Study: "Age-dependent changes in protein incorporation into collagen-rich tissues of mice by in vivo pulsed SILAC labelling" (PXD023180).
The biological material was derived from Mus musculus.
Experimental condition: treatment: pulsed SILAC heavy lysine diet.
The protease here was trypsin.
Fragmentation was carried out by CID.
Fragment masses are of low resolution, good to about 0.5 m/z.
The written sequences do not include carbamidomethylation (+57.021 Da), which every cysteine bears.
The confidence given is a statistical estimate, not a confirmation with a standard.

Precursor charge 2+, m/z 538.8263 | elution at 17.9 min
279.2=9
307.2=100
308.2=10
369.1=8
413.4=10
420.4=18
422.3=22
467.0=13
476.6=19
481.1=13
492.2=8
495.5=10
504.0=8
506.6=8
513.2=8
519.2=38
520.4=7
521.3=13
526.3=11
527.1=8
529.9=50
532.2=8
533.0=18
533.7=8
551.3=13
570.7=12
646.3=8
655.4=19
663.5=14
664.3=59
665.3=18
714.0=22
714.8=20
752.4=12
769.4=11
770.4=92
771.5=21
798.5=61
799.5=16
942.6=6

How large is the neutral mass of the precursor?
Result 1075.638 Da; calc: (m/z − 1.00728) × 2.

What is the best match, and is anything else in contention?
SGK[+6.0201]K[+6.0201]LEDGPK[+6.0201]
Confidence: very strong, 99%
Other candidates: none close

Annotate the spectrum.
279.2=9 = b3
307.2=100 = y3
308.2=10 = unassigned
369.1=8 = unassigned
413.4=10 = b4
420.4=18 = unassigned
422.3=22 = y4
467.0=13 = y8++
476.6=19 = unassigned
481.1=13 = unassigned
492.2=8 = unassigned
495.5=10 = y9++
504.0=8 = unassigned
506.6=8 = unassigned
513.2=8 = unassigned
519.2=38 = unassigned
520.4=7 = unassigned
521.3=13 = unassigned
526.3=11 = b5
527.1=8 = unassigned
529.9=50 = precursor-H2O++
532.2=8 = unassigned
533.0=18 = unassigned
533.7=8 = unassigned
551.3=13 = y5
570.7=12 = unassigned
646.3=8 = unassigned
655.4=19 = b6
663.5=14 = unassigned
664.3=59 = y6
665.3=18 = y6 iso1
714.0=22 = unassigned
714.8=20 = unassigned
752.4=12 = b7-H2O
769.4=11 = unassigned
770.4=92 = b7
771.5=21 = b7 iso1
798.5=61 = y7
799.5=16 = y7 iso1
942.6=6 = unassigned

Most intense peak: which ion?
m/z 307.2 = y3; the last 3 residues (GPK), charge 1+.

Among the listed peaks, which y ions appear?
y3, y4, y5, y6, y7, y8 and y9.

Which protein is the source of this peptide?
Elongation factor 1-alpha 1 (Eef1a1, P10126), residues 383 to 392.

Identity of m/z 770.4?
Ion: b7. m/z: 770.4. Corresponds to the first 7 residues (SGKKLED), charge 1+.